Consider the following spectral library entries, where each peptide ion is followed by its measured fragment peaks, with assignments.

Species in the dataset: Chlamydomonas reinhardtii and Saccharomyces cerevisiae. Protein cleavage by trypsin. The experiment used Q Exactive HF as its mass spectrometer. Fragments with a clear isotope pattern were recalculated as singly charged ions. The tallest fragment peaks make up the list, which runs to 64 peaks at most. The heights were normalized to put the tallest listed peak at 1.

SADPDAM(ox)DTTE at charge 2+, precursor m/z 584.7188
1167.5475,0.93
930.4059,0.12
914.4023,0.10
908.3922,0.08
899.3975,0.07
859.3165,0.06
827.3819,0.18
756.3430,0.06
740.3449,1.00
629.2203,0.07
620.3370,0.25
592.2703,0.08
577.2814,0.58
566.2341,0.06
557.2206,0.07 b6
546.1854,0.22 int PDAM(ox)D
520.2165,0.15
448.7049,0.06
448.2405,0.24
431.1601,0.11 int PDAM(ox)
399.1501,0.06 int ADPD
370.6764,0.13
338.1851,0.06
333.2116,0.17
328.1132,0.06 int DPD
320.1258,0.09
311.1791,0.13
311.1072,0.09
310.1767,0.12
293.1136,0.06
284.1242,0.16 int ADP
274.1034,0.60 b3
249.1080,0.49 y2
239.1490,0.10
231.0990,0.14 y2-H2O
230.0809,0.13
223.1083,0.11
215.1390,0.06
213.0880,0.12
210.0263,0.09
185.0932,0.08
178.0529,0.13
175.1189,0.20
175.0716,0.61
159.0765,0.69 b2
157.0611,0.07
148.0605,0.69 y1
147.1127,0.36
147.0765,0.71
136.0756,0.63
133.0861,0.10
131.0815,0.49 a2
130.0868,0.17
130.0500,0.20 y1-H2O
129.1023,0.48
129.0657,0.30
122.0816,0.12
110.0719,0.10
102.0553,0.35 immonium E
101.0711,0.07
89.0603,0.06
86.0970,0.20
84.0813,0.31
84.0450,0.17 immonium E-H2O
ID confidence: high

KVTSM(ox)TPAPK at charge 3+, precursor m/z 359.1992
1077.0706,0.16
976.5540,0.22
513.3027,0.05 y5
499.2861,0.12 b5-CH4SO
460.2754,0.06
416.2493,0.17 b4
412.2559,0.38 y4
398.2406,0.25 b4-H2O
389.2131,0.06
350.2079,0.05
349.6843,0.09
315.2042,0.15 y3
278.1636,0.05
274.1870,0.28
273.1421,0.06 b5-H2O++
269.1518,0.06
262.1410,0.18
251.1505,0.08
244.1656,1.00 y2
240.1344,0.08
229.1191,0.06
227.0669,0.04
226.1545,0.17 y2-H2O
226.1184,0.07
223.4798,0.14
210.0253,0.13
206.6320,0.15 y4++
201.1237,0.23
189.0869,0.05
183.1497,0.09
183.1135,0.06
175.1193,0.33
174.1127,0.10
173.1284,0.13
169.0973,0.08
160.0428,0.07
158.0928,0.09
153.1024,0.05
147.1130,0.51 y1
143.1179,0.05
143.0818,0.06
141.1025,0.05
134.9938,0.09
133.0608,0.05
130.0864,0.24 y1-NH3
130.0504,0.05
129.1024,0.84 y1-H2O
128.0819,0.05
122.0817,0.05
119.0164,0.05
116.0709,0.09
115.0868,0.06
112.0866,0.05
110.0717,0.10
103.0216,0.08
102.0917,0.07
102.0553,0.09
101.0711,0.06
88.0398,0.05
86.0970,0.36
85.0652,0.05
85.0113,0.07
84.0814,0.96 immonium K-NH3
84.0452,0.14
ID confidence: high